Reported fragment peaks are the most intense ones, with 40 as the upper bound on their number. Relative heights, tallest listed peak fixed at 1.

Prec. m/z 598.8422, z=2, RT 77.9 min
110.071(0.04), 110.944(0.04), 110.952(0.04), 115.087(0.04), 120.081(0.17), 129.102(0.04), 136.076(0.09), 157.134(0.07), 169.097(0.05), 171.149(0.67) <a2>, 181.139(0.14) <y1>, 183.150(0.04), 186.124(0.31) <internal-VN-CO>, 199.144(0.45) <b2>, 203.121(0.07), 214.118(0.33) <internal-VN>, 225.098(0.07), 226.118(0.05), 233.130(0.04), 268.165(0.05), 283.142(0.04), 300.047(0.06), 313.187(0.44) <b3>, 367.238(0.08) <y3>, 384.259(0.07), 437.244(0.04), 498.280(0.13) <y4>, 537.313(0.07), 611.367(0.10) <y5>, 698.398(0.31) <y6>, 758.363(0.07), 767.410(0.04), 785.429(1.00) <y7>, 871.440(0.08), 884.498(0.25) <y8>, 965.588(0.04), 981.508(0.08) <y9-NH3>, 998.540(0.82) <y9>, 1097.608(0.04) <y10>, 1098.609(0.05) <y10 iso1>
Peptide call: VVNVSSIMSVR[Label:13C(6)] 99%
PTMs: a heavy SILAC label on R11
Formula: C44[13C]6H91N15O16S
Precursor error: +0.7 ppm
Matched intensity: 79%
Backbone bonds with an ion: 9 of 10
Stretches of unproven order: S9-V10

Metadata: The sample analysed here came from Homo sapiens. Digestion of the proteins employed trypsin. The measurements used Q Exactive as the mass spectrometer and HCD for fragmentation.